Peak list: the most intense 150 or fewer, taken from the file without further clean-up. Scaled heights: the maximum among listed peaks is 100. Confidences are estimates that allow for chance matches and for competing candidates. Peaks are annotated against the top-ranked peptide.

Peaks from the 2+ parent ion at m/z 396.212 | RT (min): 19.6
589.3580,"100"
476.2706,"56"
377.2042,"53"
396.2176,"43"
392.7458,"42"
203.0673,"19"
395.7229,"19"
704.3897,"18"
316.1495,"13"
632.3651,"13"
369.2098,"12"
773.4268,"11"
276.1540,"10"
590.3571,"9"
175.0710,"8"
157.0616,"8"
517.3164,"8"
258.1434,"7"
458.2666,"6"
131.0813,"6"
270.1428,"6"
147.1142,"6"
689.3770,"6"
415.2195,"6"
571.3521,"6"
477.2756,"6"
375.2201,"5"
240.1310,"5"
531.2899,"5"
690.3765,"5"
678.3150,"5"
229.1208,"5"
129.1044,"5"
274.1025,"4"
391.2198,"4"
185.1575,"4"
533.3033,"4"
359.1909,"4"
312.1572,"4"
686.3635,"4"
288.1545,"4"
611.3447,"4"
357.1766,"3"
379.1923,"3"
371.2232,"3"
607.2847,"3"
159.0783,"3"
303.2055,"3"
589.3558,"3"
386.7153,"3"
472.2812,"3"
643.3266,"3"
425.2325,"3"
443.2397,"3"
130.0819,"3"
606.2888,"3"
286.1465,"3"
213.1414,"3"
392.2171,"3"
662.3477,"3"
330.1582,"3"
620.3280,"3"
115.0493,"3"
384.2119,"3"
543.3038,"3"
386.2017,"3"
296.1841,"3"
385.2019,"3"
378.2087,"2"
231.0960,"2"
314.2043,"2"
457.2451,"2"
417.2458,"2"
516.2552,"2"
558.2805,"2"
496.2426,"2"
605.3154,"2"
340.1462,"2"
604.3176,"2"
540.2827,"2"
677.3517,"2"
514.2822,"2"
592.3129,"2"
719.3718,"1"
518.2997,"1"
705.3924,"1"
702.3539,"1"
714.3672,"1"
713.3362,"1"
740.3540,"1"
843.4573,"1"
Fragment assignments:
147.11 → y1
276.15 → y2
377.20 → y3
476.27 → y4
589.36 → y5
704.39 → y6
203.07 → b2
316.15 → b3
415.22 → b4
258.14 → y2-H2O
359.19 → y3-H2O
458.27 → y4-H2O
571.35 → y5-H2O
686.36 → y6-H2O
175.07 → a2
288.15 → a3
378.21 → y3 iso1
477.28 → y4 iso1
705.39 → y6 iso1
Best match: SDLVTEK
Probability: 99%
Mods: none
Elemental formula: C33H58N8O14
Calculated mass: 790.4072 Da
Cleavages seen: 6 of 6
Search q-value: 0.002

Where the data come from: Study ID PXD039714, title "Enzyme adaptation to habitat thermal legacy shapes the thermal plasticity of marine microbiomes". Native proteomes of marine sediment microbial communities from sites along a latitudinal temperature gradient were analysed by shotgun proteomics. The study asks whether enzyme thermal adaptation to habitat temperature (mean annual temperature and variability) explains microbiome thermal plasticity. Recorded for this sample: organism: marine sediment microbial community; material: marine sediment proteome. The digest was prepared with trypsin. Instrument used: TripleTOF 5600.